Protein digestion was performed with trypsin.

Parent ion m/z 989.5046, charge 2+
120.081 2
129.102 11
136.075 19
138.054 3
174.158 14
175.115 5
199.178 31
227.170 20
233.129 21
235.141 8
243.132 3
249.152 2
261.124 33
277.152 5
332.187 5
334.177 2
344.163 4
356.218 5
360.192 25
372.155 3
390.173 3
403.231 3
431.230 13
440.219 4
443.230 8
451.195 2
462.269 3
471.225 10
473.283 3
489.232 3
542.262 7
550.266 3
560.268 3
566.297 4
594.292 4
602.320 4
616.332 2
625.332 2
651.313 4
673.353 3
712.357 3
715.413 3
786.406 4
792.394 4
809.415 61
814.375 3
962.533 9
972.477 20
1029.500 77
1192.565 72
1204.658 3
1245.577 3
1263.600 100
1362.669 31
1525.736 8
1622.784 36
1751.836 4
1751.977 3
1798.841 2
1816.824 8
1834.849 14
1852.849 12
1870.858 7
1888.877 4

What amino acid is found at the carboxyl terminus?
That is arginine (R).

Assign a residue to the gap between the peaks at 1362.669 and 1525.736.
The difference is 163.067, which corresponds to tyrosine (Y), residue mass 163.063.

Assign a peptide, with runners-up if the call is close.
LIEPYVAYGYPSYSTVR
Confidence: 99%

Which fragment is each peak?
mz,ion
136.08,immonium Y
199.18,a2
233.13,PY-CO internal
243.13,IE internal
261.12,PY internal
334.18,YVA internal
356.22,b3
360.19,PYV internal
431.23,PYVA internal
462.27,y4
489.23,EPYV internal
594.29,PYVAY internal
616.33,b5
625.33,y5
651.31,PYVAYG internal
712.36,y6
792.39,y7-NH3
809.42,y7
972.48,y8
1029.50,y9
1192.57,y10
1263.60,y11
1362.67,y12
1525.74,y13
1622.78,y14
1751.84,y15

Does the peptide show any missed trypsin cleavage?
Missed cleavages: none.

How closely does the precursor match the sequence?
The m/z should be 989.5015 in theory, so the error is +3.2 ppm.